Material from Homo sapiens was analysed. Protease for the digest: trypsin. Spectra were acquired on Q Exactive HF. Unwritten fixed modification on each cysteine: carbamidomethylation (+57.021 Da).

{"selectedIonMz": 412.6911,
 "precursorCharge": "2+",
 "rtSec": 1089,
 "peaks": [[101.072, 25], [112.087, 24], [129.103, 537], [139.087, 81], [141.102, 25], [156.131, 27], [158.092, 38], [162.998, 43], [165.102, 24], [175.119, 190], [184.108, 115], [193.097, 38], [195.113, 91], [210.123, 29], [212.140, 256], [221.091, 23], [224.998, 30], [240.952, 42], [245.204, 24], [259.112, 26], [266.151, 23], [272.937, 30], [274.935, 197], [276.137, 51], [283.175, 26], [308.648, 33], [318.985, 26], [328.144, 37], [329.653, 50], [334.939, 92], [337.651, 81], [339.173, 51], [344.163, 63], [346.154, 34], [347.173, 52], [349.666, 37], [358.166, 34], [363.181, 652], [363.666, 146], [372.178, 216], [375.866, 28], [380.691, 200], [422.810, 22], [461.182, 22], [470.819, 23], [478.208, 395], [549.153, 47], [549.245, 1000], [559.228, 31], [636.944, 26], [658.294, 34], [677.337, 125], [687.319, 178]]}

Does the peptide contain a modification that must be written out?
Yes, this peptide has oxidation on M1.

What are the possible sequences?
1) M[+15.9949]KADGMR, probability 99%

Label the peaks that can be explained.
175.119 (y1), 363.181 (y3), 478.208 (y4), 549.245 (y5), 677.337 (y6), 339.173 (y6(2+)), 276.137 (b2), 347.173 (b3), 158.092 (y1-17), 346.154 (y3-17), 461.182 (y4-17), 212.140 (b2-64), 259.112 (b2-17), 283.175 (b3-64), 380.691 (parent-64(2+)), 112.087 (Imm-R-17)